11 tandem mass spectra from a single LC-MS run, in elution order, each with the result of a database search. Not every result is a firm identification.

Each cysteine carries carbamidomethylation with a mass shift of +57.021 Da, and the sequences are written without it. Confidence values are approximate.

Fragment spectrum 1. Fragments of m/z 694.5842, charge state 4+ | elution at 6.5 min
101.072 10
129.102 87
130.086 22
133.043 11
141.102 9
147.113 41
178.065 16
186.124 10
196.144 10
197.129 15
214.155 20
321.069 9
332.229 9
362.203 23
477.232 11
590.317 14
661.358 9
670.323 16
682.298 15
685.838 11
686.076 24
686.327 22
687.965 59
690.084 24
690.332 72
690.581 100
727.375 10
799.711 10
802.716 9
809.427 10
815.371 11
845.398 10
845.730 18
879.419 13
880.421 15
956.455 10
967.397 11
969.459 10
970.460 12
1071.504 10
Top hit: QLESHRAPGPSTCQKENQHLDSQK
Confidence: very likely, 90%
Bonds covered: 6 of 23
Peak assignments: a_1 = 101.072, y_1-H2O = 129.102, y_1-NH3 = 130.086, C(cam) immonium = 133.043, y_1 = 147.113, a_2 = 214.155, y_3 = 362.203, y_4 = 477.232, y_5 = 590.317, precursor-H2O⁴⁺ = 690.084, precursor-NH3⁴⁺ = 690.332, precursor-NH3⁴⁺+i = 690.581, y_6 = 727.375, y_22³⁺ = 845.398, y_22³⁺+i = 845.730

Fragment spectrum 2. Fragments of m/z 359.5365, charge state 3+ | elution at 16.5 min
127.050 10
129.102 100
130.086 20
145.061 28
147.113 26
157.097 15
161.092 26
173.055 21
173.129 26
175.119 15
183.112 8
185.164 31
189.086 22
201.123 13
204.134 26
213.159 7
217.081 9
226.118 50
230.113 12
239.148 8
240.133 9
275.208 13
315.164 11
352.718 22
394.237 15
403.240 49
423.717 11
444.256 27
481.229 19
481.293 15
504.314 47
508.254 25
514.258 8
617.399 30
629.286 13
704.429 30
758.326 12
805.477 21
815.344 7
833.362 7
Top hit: N[+0.9840]GVTSLTQKK
Confidence: near certain, 99%
Bonds covered: 7 of 9
Peak assignments: y_1-H2O = 129.102, y_1-NH3 = 130.086, a_2 = 145.061, y_1 = 147.113, int GV = 157.097, int TS-CO = 161.092, b_2 = 173.055, int VT-CO = 173.129, int VT-H2O = 183.112, int TS = 189.086, int VT = 201.123, int TQ = 230.113, y_2 = 275.208, y_6²⁺ = 352.718, y_7-H2O²⁺ = 394.237, y_7²⁺ = 403.240, y_4 = 504.314, y_5 = 617.399, y_6 = 704.429, y_7 = 805.477

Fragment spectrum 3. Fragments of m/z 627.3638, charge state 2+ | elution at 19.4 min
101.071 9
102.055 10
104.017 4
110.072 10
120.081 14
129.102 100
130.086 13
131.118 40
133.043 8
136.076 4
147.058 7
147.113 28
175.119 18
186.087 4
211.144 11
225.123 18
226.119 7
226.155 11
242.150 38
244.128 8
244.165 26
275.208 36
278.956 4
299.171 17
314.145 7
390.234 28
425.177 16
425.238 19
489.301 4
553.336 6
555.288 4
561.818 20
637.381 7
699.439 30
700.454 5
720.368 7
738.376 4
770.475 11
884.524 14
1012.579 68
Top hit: IQGANAPLVN[+0.9840]KK
Confidence: near certain, 99%
Bonds covered: 9 of 11
Peak assignments: Q immonium = 101.071, y_1-H2O = 129.102, y_1-NH3 = 130.086, y_1 = 147.113, int QG = 186.087, int PL = 211.144, b_2-NH3 = 225.123, b_2 = 242.150, int N[+0.9840]K = 244.128, y_2 = 275.208, b_3 = 299.171, int GANA = 314.145, y_3 = 390.234, int PLVN[+0.9840] = 425.238, y_4 = 489.301, int PLVN[+0.9840]K = 553.336, b_6 = 555.288, y_6 = 699.439, y_7 = 770.475, y_8 = 884.524, y_10 = 1012.579

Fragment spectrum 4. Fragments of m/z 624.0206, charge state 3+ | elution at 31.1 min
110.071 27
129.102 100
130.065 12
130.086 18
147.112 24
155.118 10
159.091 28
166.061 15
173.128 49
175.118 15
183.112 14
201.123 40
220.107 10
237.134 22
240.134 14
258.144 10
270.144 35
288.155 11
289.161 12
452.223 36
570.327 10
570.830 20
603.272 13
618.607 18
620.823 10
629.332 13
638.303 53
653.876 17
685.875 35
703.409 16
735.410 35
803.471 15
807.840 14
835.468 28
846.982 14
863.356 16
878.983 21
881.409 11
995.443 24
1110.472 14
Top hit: LSSLVIQM[+15.9949]AHKEIKEK
Confidence: very likely, 90%
Bonds covered: 7 of 15
Peak assignments: H immonium = 110.071, y_1-H2O = 129.102, y_1-NH3 = 130.086, y_1 = 147.112, a_2 = 173.128, b_2-H2O = 183.112, b_2 = 201.123, y_2-H2O = 258.144, b_3-H2O = 270.144, b_3 = 288.155, y_10-NH3²⁺ = 620.823, y_10²⁺ = 629.332, y_11-CH4SO²⁺ = 653.876, y_11²⁺ = 685.875, y_12-CH4SO²⁺ = 703.409, y_12²⁺ = 735.410, y_14-CH4SO²⁺ = 803.471, y_14²⁺ = 835.468, y_15-CH4SO²⁺ = 846.982, y_15²⁺ = 878.983

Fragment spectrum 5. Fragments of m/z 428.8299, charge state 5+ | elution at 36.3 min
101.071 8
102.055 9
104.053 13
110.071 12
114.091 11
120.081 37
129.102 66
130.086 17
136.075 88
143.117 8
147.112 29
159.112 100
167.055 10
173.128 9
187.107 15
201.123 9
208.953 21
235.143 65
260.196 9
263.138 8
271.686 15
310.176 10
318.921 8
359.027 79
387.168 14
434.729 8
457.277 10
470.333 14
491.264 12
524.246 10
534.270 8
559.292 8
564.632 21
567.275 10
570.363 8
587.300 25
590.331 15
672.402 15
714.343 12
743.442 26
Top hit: SVYVPGN[+0.9840]HTHQASYKPLLK
Confidence: toss-up, 50%
Could also be: SVYVPGNHTHQ[+0.9840]ASYKPLLK - long shot, 35%
Peak assignments for the leading candidate: Q immonium = 101.071, H immonium = 110.071, y_1-H2O = 129.102, y_1-NH3 = 130.086, Y immonium = 136.075, y_1 = 147.112, a_2 = 159.112, b_2 = 187.107, y_2 = 260.196, y_4 = 470.333, y_15³⁺ = 564.632

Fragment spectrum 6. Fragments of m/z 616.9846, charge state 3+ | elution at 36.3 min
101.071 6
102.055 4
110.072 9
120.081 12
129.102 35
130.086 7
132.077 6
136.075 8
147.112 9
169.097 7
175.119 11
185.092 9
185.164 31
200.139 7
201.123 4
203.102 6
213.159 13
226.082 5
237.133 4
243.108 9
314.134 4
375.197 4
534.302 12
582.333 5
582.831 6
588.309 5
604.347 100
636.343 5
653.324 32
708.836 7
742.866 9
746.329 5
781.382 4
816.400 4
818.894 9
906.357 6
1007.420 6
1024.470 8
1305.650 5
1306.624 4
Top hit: LVTTEPAINEKYDAER
Confidence: very likely, 90%
Bonds covered: 6 of 15
Peak assignments: E immonium = 102.055, Y immonium = 136.075, y_1 = 175.119, a_2 = 185.164, b_2 = 213.159, y_3 = 375.197, y_11²⁺ = 653.324, y_12-H2O²⁺ = 708.836, y_6 = 781.382, y_14²⁺ = 818.894, y_8 = 1024.470, y_11 = 1305.650

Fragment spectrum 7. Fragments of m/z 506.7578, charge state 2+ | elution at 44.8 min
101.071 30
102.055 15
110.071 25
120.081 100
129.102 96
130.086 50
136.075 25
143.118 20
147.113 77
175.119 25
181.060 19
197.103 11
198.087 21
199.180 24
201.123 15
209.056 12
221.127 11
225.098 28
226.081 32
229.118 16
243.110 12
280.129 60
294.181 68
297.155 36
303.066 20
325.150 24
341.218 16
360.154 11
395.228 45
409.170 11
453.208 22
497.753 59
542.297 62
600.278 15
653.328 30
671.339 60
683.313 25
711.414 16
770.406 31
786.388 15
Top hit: QNVEFTFK
Confidence: near certain, 99%
Bonds covered: 6 of 7
Peak assignments: a_1 = 101.071, E immonium = 102.055, F immonium = 120.081, y_1-H2O = 129.102, y_1-NH3 = 130.086, y_1 = 147.113, int VE-CO = 201.123, b_2-H2O = 225.098, b_2-NH3 = 226.081, int VE = 229.118, b_2 = 243.110, y_2 = 294.181, b_3-NH3 = 325.150, y_3 = 395.228, b_4-H2O = 453.208, precursor-H2O²⁺ = 497.753, y_4 = 542.297, b_5-H2O = 600.278, y_5-H2O = 653.328, y_5 = 671.339, y_6 = 770.406

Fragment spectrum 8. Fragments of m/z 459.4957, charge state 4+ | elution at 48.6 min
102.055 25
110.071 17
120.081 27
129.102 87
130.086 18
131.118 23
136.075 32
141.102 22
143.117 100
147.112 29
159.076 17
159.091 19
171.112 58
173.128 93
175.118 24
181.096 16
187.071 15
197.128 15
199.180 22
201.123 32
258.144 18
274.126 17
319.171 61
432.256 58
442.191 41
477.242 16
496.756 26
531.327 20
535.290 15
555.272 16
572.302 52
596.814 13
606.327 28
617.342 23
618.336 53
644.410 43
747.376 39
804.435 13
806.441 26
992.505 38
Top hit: KSENIASLGESLAMKEK
Confidence: very likely, 90%
Bonds covered: 7 of 16
Peak assignments: E immonium = 102.055, y_1-H2O = 129.102, y_1-NH3 = 130.086, y_1 = 147.112, y_2-H2O = 258.144, b_4-NH3 = 442.191, y_9²⁺ = 496.756, y_4 = 535.290, b_5-NH3 = 555.272, b_5 = 572.302, y_11²⁺ = 596.814, y_5 = 606.327, y_7 = 806.441, y_9 = 992.505

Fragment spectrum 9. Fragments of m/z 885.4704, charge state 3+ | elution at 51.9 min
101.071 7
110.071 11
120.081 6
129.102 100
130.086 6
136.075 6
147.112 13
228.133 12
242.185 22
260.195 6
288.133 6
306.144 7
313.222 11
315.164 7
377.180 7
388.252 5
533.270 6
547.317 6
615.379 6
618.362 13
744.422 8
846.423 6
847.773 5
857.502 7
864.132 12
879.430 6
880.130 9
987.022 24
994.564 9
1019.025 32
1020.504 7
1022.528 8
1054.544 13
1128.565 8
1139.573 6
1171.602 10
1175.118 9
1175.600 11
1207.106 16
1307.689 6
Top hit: LKASFAPM[+15.9949]EDKLNQAHLEVQQLK
Confidence: near certain, 99%
Bonds covered: 13 of 22
Peak assignments: Q immonium = 101.071, H immonium = 110.071, F immonium = 120.081, y_1-H2O = 129.102, y_1-NH3 = 130.086, y_1 = 147.112, int LN = 228.133, b_2 = 242.185, y_2 = 260.195, int ASF-H2O = 288.133, int ASF = 306.144, b_3 = 313.222, int ASFA = 377.180, y_3 = 388.252, b_5 = 547.317, y_5 = 615.379, b_6 = 618.362, y_6 = 744.422, y_22³⁺ = 847.773, y_7 = 857.502, precursor-CH4SO³⁺ = 864.132, y_17-CH4SO²⁺ = 987.022, y_8 = 994.564, y_17²⁺ = 1019.025, b_18²⁺ = 1020.504, y_18²⁺ = 1054.544, y_20²⁺ = 1171.602, y_21²⁺ = 1207.106, y_11 = 1307.689

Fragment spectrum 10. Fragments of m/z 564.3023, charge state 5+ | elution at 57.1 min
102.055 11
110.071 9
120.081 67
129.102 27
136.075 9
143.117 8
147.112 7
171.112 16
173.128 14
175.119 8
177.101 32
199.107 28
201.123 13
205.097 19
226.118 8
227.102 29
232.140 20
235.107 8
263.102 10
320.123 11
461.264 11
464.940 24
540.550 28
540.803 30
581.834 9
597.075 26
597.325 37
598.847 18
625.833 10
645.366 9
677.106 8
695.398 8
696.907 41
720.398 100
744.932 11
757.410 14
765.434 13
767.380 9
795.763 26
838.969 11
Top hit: IGFDPEPQEKFHPVFKPPRPLEGR
Confidence: very likely, 90%
Bonds covered: 11 of 23
Peak assignments: E immonium = 102.055, H immonium = 110.071, F immonium = 120.081, a_2 = 143.117, b_2 = 171.112, y_1 = 175.119, int GF-CO = 177.101, int PE-CO = 199.107, int GF = 205.097, int PQ = 226.118, int PE = 227.102, y_2 = 232.140, int FD-CO = 235.107, int FD = 263.102, int GFD = 320.123, y_8²⁺ = 461.264, y_12³⁺ = 464.940, y_10²⁺ = 598.847, y_16³⁺ = 645.366, y_12²⁺ = 696.907, y_18³⁺ = 720.398, y_13²⁺ = 765.434, int PQEKFH = 767.380, y_20³⁺ = 795.763, y_14²⁺ = 838.969

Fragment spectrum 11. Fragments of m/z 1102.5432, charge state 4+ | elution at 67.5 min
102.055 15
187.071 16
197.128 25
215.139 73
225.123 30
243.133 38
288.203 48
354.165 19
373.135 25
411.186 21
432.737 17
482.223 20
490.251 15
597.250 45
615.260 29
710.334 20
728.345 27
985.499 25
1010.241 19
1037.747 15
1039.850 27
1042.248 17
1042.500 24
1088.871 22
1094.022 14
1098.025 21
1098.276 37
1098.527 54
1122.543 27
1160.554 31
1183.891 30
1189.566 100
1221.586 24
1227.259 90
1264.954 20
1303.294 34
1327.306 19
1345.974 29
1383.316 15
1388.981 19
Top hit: ELEGADILSNTFYSNELHNPLQTVTRPTASEDRYQELR
Confidence: very likely, 90%
Bonds covered: 14 of 37
Peak assignments: a_1 = 102.055, int EG = 187.071, a_2 = 215.139, b_2-H2O = 225.123, b_2 = 243.133, y_2 = 288.203, b_3-H2O = 354.165, int EGAD = 373.135, b_4-H2O = 411.186, y_6²⁺ = 432.737, b_5-H2O = 482.223, y_7²⁺ = 490.251, b_6-H2O = 597.250, b_6 = 615.260, b_7-H2O = 710.334, b_7 = 728.345, y_25³⁺ = 985.499, y_26³⁺ = 1039.850, b_10 = 1042.500, y_27³⁺ = 1088.871, precursor-H2O⁴⁺ = 1098.025, precursor-NH3⁴⁺ = 1098.276, precursor-NH3⁴⁺+i = 1098.527, y_28³⁺ = 1122.543, y_29³⁺ = 1160.554, y_30³⁺ = 1189.566, y_31³⁺ = 1227.259, y_32³⁺ = 1264.954, y_33³⁺ = 1303.294, y_35³⁺ = 1345.974

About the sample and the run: The biological material was derived from Homo sapiens. The sample: material: ejaculated spermatozoa. Peptides were generated by digestion with trypsin. These are HCD spectra.